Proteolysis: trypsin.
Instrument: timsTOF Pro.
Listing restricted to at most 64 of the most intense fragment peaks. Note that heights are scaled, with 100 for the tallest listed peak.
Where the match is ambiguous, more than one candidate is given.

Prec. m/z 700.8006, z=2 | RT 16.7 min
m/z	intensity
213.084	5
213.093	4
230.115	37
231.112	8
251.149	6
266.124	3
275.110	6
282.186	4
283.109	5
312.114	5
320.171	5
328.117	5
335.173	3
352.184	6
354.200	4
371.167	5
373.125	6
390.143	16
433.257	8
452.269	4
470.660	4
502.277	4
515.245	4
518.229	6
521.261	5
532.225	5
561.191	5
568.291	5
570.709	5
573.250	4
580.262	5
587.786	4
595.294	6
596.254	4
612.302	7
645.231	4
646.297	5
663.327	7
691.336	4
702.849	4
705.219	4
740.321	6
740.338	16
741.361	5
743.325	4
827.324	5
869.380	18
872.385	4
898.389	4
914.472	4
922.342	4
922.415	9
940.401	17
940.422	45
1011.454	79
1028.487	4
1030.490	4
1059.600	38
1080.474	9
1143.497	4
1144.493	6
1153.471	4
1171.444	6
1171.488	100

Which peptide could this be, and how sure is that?
LHTVC(+57.02)EEAAC(+57.02)PN (confident, 99%)

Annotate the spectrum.
213.08 [y2-NH3+], 230.12 [y2+], 251.15 [b2+], 390.14 [y3+], 433.26 [b4-H2O+], 532.23 [y5+], 740.34 [b6+], 869.38 [b7+], 922.42 [b8-H2O+], 940.42 [b8+], 1011.45 [b9+], 1143.50 [a10+], 1153.47 [b10-H2O+], 1171.49 [b10+]

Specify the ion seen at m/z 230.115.
Ion y2+ is the peak at m/z 230.115: the last 2 residues (PN), charge 1+.

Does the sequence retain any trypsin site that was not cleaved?
None present.

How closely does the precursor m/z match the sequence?
Theoretical m/z 700.8003; mass error +0.4 ppm.

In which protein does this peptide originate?
Lipoyl synthase (lipA, B8GW82), residues 60 to 71.